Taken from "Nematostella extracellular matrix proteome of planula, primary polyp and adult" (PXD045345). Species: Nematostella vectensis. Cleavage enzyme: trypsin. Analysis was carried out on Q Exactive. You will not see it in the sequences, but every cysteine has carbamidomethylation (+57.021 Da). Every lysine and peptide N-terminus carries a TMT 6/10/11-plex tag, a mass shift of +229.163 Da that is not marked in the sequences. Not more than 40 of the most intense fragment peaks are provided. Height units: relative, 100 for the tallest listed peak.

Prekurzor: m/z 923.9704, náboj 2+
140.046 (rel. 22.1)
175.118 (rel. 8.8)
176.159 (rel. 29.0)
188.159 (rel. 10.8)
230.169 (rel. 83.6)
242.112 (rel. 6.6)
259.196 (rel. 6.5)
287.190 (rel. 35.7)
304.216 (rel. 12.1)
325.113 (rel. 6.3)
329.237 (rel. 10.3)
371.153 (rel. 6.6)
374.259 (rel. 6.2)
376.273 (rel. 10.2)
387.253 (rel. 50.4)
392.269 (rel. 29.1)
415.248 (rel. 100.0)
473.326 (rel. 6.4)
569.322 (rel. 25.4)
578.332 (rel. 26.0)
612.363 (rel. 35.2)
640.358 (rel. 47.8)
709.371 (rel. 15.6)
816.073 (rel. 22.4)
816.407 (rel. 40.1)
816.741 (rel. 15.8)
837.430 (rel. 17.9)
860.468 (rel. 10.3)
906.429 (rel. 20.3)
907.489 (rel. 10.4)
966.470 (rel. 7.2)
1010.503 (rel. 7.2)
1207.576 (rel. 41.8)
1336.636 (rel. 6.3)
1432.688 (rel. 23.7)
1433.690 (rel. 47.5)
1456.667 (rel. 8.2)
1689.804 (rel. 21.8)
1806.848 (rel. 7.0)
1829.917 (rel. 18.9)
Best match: GQPGAP[+15.9949]GAEGAM[+15.9949]GEK
Match probability: 70%
Neutral mass: 1845.926 Da
Identified fragments: 376.273 = y1, 709.371 = y4, 837.430 = y6, 966.470 = y7, 1207.576 = y10, 1432.688 = y13, 287.190 = b1, 415.248 = b2, 569.322 = b4, 640.358 = b5, 1010.503 = b9, 259.196 = a1, 387.253 = a2, 612.363 = a5, 242.112 = internal-GAP[+15.9949], 371.153 = internal-P[+15.9949]GAE, 230.169 = whole tag